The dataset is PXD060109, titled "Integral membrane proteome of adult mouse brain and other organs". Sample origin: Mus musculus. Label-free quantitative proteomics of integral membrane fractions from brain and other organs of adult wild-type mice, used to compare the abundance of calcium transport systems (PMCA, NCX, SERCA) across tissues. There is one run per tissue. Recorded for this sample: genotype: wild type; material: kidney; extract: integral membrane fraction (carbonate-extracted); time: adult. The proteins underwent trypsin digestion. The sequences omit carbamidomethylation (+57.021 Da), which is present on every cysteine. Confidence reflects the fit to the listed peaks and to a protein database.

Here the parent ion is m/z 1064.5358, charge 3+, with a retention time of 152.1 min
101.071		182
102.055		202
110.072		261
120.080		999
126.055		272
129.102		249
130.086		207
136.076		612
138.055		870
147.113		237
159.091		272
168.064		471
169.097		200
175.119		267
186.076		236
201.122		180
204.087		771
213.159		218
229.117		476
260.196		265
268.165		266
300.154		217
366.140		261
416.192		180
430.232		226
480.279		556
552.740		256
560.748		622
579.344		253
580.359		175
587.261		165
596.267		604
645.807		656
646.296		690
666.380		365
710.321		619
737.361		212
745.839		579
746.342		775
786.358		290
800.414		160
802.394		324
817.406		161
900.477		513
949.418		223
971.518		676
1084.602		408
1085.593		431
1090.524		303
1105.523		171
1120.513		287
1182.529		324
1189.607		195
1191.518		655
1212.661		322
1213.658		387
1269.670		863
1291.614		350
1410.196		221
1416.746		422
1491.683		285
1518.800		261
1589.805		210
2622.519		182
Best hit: APSQDSSIYNGAVEAIATFGGALASFSVGYLK (0.90)
Modified residues: none
Precursor mass error: +1.0 ppm
Share of listed intensity explained: 39%
Bonds covered: 15 of 31
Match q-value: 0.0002
Protein match: Thiamine transporter 2 (Slc19a3, Q99PL8)
Precursor neutral mass: 3190.586 Da
Order not shown by the fragments: A1-P2, S3-I8, N10-A12, V13-T18, G21-A22, S25-F26, G29-Y30
What each peak is:
imm. Q: 101.071
imm. E: 102.055
imm. F: 120.080
y1-H2O+: 129.102
y1-NH3+: 130.086
imm. Y: 136.076
y1+: 147.113
b2+: 169.097
y2+: 260.196
int. AVE: 300.154
y4+: 480.279
y5+: 579.344
y6+: 666.380
b8+: 786.358
y8+: 900.477
b9+: 949.418
y9+: 971.518
y10+: 1084.602
b12+: 1191.518
y12+: 1212.661
y12+ M+1: 1213.658
y13+: 1269.670
y14+: 1416.746